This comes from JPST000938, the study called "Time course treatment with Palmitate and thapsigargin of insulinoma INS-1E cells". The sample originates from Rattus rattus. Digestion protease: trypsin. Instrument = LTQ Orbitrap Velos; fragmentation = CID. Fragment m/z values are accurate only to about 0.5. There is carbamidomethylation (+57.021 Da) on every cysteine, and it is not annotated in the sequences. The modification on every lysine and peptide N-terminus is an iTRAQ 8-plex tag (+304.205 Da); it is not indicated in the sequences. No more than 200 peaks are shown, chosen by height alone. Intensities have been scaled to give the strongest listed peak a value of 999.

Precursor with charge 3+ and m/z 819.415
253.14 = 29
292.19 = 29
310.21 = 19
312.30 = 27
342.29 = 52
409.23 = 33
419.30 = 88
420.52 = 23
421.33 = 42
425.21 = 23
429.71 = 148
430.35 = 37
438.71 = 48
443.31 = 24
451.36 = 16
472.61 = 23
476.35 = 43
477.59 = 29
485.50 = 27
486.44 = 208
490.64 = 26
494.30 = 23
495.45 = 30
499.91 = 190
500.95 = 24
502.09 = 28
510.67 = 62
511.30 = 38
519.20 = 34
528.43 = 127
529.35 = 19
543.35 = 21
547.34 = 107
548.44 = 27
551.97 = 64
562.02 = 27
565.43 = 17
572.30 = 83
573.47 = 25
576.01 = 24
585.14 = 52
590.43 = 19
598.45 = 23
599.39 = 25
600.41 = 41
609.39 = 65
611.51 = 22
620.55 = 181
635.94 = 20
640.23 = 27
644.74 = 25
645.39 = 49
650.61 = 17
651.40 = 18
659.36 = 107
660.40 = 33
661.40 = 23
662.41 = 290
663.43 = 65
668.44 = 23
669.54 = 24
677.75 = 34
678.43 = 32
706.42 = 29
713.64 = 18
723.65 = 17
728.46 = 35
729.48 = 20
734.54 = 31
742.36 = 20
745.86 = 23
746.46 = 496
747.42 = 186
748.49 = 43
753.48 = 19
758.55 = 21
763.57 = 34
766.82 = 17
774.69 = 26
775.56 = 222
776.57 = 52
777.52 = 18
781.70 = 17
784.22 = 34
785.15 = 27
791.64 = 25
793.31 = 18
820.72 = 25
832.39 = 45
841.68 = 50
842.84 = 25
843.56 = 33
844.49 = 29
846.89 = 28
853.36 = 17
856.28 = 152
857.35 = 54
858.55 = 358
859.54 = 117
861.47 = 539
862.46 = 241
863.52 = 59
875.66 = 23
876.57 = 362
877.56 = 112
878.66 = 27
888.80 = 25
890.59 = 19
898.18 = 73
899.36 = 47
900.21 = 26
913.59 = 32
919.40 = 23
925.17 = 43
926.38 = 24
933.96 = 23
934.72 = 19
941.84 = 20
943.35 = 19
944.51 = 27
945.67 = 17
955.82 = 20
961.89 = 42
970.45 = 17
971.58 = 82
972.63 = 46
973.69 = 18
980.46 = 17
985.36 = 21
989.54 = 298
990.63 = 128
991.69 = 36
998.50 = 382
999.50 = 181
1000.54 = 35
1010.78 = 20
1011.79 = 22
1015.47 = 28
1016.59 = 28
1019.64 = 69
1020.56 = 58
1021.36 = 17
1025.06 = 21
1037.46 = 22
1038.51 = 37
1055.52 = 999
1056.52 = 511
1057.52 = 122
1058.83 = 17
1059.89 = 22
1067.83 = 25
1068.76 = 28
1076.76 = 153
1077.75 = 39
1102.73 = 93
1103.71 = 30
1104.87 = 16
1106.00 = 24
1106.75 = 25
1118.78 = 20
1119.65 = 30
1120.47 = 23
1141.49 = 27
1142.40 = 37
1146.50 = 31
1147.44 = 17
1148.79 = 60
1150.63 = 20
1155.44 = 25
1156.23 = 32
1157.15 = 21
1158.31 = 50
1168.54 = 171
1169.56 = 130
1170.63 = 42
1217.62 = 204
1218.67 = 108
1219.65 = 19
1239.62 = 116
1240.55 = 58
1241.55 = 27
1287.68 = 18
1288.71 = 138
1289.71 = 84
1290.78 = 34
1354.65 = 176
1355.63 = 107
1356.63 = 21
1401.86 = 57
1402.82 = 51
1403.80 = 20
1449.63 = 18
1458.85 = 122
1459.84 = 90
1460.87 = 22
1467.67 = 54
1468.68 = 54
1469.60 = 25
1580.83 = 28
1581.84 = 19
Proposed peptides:
#1 NGADLTLLDALGHDSSYYAR [very high]
Modified residues: only the fixed ones; Formula: C100[13C]7H166N29[15N]O36; Monoisotopic mass: 2455.2286 Da; Intensity explained: 64%; Backbone bonds with an ion: 17 of 19; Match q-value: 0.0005; Measured neutral mass: 2455.223 Da
What each peak is:
y3: 409.23
b1: 419.30
b2: 476.35
y8++: 499.91
y9++: 528.43
b3: 547.34
b3 M+1: 548.44
y4: 572.30
y4 M+1: 573.47
y11++: 620.55
y5: 659.36
y5 M+1: 660.40
b4: 662.41
b4 M+1: 663.43
y6: 746.46
y6 M+1: 747.42
b5: 775.56
b5 M+1: 776.57
b14++: 856.28
b6-H2O: 858.55
y7: 861.47
y7 M+1: 862.46
b6: 876.57
b6 M+1: 877.56
b7-H2O: 971.58
b7: 989.54
b7 M+1: 990.63
y8: 998.50
y8 M+1: 999.50
y9-H2O: 1037.46
y9: 1055.52
y9 M+1: 1056.52
b8: 1102.73
b8 M+1: 1103.71
y10: 1168.54
y10 M+1: 1169.56
b9: 1217.62
b9 M+1: 1218.67
y11: 1239.62
y11 M+1: 1240.55
b10: 1288.71
b10 M+1: 1289.71
y12: 1354.65
y12 M+1: 1355.63
b11: 1401.86
b11 M+1: 1402.82
b12: 1458.85
b12 M+1: 1459.84
y13: 1467.67
y13 M+1: 1468.68
y14: 1580.83
y14 M+1: 1581.84